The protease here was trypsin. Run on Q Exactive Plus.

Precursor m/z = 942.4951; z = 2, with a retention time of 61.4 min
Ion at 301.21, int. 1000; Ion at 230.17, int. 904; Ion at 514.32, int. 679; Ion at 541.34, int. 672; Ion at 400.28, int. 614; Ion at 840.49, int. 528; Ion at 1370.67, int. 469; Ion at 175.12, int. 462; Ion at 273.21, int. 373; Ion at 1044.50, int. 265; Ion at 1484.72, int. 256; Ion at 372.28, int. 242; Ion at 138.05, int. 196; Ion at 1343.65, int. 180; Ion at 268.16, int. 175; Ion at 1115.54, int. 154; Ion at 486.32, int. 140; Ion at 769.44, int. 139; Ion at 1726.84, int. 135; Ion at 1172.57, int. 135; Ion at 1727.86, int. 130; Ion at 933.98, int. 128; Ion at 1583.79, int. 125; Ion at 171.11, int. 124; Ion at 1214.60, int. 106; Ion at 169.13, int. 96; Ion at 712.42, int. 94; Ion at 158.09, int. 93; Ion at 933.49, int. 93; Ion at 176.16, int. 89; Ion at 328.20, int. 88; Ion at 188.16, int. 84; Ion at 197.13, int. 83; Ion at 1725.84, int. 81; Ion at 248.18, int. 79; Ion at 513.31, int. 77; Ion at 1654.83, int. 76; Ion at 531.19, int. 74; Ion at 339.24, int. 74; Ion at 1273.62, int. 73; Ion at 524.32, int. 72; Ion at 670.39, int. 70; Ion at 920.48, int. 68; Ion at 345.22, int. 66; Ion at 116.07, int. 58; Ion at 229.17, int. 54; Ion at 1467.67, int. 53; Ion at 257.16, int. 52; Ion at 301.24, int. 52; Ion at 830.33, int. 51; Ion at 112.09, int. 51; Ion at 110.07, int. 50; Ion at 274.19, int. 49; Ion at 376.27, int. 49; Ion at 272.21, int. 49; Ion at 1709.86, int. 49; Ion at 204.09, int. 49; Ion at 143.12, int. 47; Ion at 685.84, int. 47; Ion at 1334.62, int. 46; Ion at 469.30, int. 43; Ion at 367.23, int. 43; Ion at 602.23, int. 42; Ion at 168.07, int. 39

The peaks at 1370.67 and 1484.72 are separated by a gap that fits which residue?
Between the peaks lies a gap of 114.05, matching asparagine (N), for which the residue mass is 114.04.

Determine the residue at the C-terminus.
Arginine, written R.

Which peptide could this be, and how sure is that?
{"[TMT6plex]-AVNPTGC[Carbamidomethyl]DAVEPVAVR": "confident, 99%"}

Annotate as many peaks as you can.
y1+ = 175.12 | y2+ = 274.19 | y3+ = 345.22 | y5+ = 541.34 | y6+ = 670.39 | y8+ = 840.49 | y11+ = 1172.57 | y12+ = 1273.62 | y13+ = 1370.67 | y13++ = 685.84 | y14+ = 1484.72 | y15+ = 1583.79 | b1+ = 301.21 | b2+ = 400.28 | b3+ = 514.32 | b5+ = 712.42 | b6+ = 769.44 | b8+ = 1044.50 | b9+ = 1115.54 | b10+ = 1214.60 | b11+ = 1343.65 | b15+ = 1709.86 | y1-NH3+ = 158.09 | y2-NH3+ = 257.16 | y3-NH3+ = 328.20 | y5-NH3+ = 524.32 | a1+ = 273.21 | a2+ = 372.28 | a3+ = 486.32 | prec-H2O++ = 933.49 | prec-NH3++ = 933.98 | AV-CO internal = 143.12 | PV-CO internal = 169.13 | AV internal = 171.11 | PV internal = 197.13 | PVA internal = 268.16 | PVAV internal = 367.23 | PTGC[Carbamidomethyl]D internal = 531.19 | R-NH3 immonium = 112.09 | cleaved tag = 230.17

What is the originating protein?
Histidine-rich glycoprotein (Fragments) (HRG, P33433), residues 1 to 16 (shared; other genes: 2).

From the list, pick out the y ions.
y1, y2, y3, y5, y6, y8, y11, y12, y13, y14 and y15.

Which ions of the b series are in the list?
b1, b2, b3, b5, b6, b8, b9, b10, b11 and b15.

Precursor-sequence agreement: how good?
We calculate m/z 942.4960, so the error is -0.9 ppm.